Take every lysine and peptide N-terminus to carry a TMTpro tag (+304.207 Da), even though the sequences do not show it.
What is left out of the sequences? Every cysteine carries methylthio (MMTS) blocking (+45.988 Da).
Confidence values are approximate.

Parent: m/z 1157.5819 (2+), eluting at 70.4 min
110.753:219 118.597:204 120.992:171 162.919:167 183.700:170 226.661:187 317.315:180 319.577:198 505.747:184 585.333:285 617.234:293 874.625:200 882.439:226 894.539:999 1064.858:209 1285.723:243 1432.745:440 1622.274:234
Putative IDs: {"SLLCDPNPDDPLVPEIAR": 0.60}
Observed mass: 2313.149 Da
Ion assignments:
110.753 219 n/a
118.597 204 n/a
120.992 171 n/a
162.919 167 n/a
183.700 170 n/a
226.661 187 n/a
317.315 180 n/a
319.577 198 n/a
505.747 184 n/a
585.333 285 y5
617.234 293 n/a
874.625 200 n/a
882.439 226 b5
894.539 999 y8
1064.858 209 n/a
1285.723 243 n/a
1432.745 440 y13
1622.274 234 n/a

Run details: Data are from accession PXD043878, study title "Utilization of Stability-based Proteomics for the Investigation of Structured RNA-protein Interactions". The specimen is from Homo sapiens. Conditions of this sample: strain: LNCaP; material: nuclear lysate. The proteins had been digested by trypsin. Instrument and fragmentation method: Orbitrap Exploris 480, HCD.